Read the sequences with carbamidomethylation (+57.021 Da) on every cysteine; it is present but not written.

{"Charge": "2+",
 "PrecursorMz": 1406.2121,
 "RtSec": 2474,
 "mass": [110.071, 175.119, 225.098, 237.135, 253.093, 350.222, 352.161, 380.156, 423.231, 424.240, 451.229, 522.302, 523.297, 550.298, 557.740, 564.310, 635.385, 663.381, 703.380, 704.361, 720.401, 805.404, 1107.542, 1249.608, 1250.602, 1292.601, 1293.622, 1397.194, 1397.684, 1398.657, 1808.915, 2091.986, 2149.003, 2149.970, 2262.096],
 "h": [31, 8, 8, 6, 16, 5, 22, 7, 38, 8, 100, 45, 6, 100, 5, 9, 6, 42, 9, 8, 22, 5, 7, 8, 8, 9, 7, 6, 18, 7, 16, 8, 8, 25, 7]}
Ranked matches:
1. VVDHVLGPLNSSTSLGQNTSTSSNLQR (90%)
Theoretical neutral mass: 2810.4159 Da
Mass error: -2.2 ppm
Share of listed intensity explained: 80%
Bonds covered: 9 of 26
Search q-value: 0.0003
Organism: Homo sapiens
Neutral mass: 2810.410 Da
Order not shown by the fragments: V1-H4, P8-L15, G16-Q17, N18-S20, S22-Q26
Fragment annotation: 175.119: y1 +R; 704.361: y6; 805.404: y7 +T; 1107.542: y10 +NTS; 1292.601: y12 +GQ; 2091.986: y20; 2262.096: y22 +LG; 451.229: b4; 550.298: b5 +V; 663.381: b6 +L; 720.401: b7 +G; 423.231: a4; 522.302: a5; 635.385: a6; 1397.194: precursor-H2O++; 1397.684: precursor-NH3++; 225.098: internal-DH-CO; 237.135: internal-HV; 253.093: internal-DH; 352.161: internal-VDH; 110.071: imm H

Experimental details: Species: Homo sapiens. The study seeks nuclear proteins that bind specifically to nucleosomes carrying H2A lysine 119 monoubiquitination. Immobilised unmodified H2A or H2AK119ub1 mononucleosomes were incubated with SILAC light or heavy 293T nuclear extracts, and the pull-downs were combined and analysed in forward and label-swapped reverse experiments, each in duplicate. The sample: strain: HEK293T; material: nuclear extract pull-down; extract: mononucleosome pull-down, in-gel digest; bait: H2AK119ub1 mononucleosome and unmodified H2A mononucleosome mixed. Protein digestion was performed with trypsin. Fragmentation was carried out by HCD, with Q Exactive as the instrument.